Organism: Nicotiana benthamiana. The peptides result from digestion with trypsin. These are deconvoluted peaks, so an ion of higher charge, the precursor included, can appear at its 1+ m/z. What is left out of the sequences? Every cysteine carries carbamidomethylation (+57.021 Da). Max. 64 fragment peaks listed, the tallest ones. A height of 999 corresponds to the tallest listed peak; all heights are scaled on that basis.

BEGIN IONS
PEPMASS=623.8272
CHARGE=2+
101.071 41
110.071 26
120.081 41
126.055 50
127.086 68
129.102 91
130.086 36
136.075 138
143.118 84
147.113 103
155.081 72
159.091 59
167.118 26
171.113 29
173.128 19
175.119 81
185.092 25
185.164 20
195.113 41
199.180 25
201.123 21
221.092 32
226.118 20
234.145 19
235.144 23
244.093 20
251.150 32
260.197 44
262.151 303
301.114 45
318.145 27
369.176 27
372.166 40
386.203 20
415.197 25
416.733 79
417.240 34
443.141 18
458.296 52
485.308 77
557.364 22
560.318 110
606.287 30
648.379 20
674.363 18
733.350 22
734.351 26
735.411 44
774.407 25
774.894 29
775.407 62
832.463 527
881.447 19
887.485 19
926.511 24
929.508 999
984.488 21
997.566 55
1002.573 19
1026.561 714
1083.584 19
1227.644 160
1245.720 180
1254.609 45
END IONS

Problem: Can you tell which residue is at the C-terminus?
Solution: The residue is lysine (K).

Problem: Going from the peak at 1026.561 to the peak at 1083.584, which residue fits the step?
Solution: The gap amounts to 57.023; the matching residue is glycine (G) at residue mass 57.021.

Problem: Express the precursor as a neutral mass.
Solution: It is 1245.640 Da, since (m/z − 1.00728) × 2 gives that value.

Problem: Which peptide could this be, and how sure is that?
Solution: YGPPPSYPQLK - 99%

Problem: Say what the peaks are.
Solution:
101.071 immonium Q
127.086 int(GP-CO)
129.102 y1-H2O+
130.086 y1-NH3+
136.075 immonium Y
147.113 y1+
155.081 int(GP)
167.118 int(PP-CO)
185.092 int(PS)
195.113 int(PP)
221.092 b2+
226.118 int(PQ)
260.197 y2+
318.145 b3+
415.197 b4+
416.733 y7++
485.308 y4+
832.463 y7+
929.508 y8+
1026.561 y9+
1083.584 y10+

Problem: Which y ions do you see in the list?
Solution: y1, y2, y4, y7, y8, y9 and y10.

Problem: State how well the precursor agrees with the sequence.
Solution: Compared with the calculated m/z (623.8270), the error amounts to +0.4 ppm.